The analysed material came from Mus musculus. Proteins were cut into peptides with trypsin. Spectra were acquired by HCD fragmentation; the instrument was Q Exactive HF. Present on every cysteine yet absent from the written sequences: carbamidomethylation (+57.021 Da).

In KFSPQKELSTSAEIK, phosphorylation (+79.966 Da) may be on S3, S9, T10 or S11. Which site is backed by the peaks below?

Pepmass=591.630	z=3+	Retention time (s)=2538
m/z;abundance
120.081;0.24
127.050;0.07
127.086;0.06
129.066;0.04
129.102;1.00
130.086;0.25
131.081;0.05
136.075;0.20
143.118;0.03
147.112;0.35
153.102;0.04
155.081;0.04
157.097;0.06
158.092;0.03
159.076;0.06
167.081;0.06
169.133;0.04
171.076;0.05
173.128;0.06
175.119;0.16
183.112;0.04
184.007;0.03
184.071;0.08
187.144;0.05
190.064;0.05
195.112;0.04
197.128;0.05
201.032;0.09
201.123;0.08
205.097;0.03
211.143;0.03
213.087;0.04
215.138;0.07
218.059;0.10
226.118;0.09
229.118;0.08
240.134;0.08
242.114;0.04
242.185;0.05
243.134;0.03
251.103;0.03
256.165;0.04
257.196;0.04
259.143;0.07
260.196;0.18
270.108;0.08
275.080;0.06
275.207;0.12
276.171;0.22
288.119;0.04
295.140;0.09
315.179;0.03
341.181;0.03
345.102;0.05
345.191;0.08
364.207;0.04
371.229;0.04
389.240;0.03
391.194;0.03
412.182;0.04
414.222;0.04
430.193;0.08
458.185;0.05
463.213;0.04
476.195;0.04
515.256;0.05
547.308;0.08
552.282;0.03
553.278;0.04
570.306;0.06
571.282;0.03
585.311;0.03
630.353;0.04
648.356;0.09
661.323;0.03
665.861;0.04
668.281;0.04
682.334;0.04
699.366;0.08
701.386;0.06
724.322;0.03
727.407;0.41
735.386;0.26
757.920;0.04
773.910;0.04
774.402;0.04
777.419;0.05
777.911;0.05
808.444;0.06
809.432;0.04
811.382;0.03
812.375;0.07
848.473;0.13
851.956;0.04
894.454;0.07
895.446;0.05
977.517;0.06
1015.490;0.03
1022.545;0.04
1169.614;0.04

The residue carrying it is S3: KFS[+79.9663]PQKELSTSAEIK. S3 fits y7 at 735.386, y8 at 848.473 and y9 at 977.517; the alternative, S9, fails to. The modification must be on S3, not on T10, to fit y6 at 648.356, y7 at 735.386 and y8 at 848.473. Supporting ion data: y6 at 648.356, y7 at 735.386 and y8 at 848.473. Fit: S3, not S11.

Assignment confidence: 99%
Annotation: 120.081 [imm. F], 129.102 [y1-H2O], 130.086 [y1-NH3], 147.112 [y1], 242.185 [y2-H2O], 259.143 [b2-NH3], 260.196 [y2], 270.108 [int(SAE-H2O)], 276.171 [b2], 288.119 [int(SAE)], 345.191 [b3-H3PO4], 371.229 [y3-H2O], 389.240 [y3], 414.222 [b7-H3PO4++], 463.213 [b7++], 547.308 [y5], 570.306 [b5-H3PO4], 648.356 [y6], 665.861 [y12++], 668.281 [b5], 735.386 [y7], 773.910 [y14-H3PO4++], 848.473 [y8], 977.517 [y9]